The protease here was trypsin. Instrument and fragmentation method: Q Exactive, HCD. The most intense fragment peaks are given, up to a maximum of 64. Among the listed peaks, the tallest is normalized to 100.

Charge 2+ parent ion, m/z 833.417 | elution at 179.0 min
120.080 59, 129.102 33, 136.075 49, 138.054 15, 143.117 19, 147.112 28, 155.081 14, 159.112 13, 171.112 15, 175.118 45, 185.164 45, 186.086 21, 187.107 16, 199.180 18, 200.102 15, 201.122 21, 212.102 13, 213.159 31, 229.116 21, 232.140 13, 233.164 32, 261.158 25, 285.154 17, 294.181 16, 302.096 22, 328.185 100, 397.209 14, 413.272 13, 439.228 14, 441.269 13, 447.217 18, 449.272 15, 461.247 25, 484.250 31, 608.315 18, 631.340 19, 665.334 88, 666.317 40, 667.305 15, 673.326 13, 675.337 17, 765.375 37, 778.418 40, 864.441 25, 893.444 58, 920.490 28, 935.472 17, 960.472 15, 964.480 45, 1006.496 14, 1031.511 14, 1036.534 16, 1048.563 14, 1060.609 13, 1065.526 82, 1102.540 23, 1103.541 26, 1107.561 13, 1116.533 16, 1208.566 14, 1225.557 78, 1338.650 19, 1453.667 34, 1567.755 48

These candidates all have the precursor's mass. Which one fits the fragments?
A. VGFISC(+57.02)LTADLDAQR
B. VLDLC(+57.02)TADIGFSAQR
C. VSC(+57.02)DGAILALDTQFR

Option B: VLDLC(+57.02)TADIGFSAQR.

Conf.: 99%
Interpreted peaks: 120.08 -> imm F; 143.12 -> internal IG-28; 171.11 -> internal IG; 175.12 -> y(1); 185.16 -> a(2); 200.10 -> internal AQ; 201.12 -> internal LD-28; 213.16 -> b(2); 229.12 -> internal LD; 328.19 -> b(3); 413.27 -> a(4); 441.27 -> b(4); 461.25 -> y(4); 608.32 -> y(5); 665.33 -> y(6); 778.42 -> y(7); 893.44 -> y(8); 964.48 -> y(9); 1065.53 -> y(10); 1225.56 -> y(11); 1338.65 -> y(12); 1453.67 -> y(13)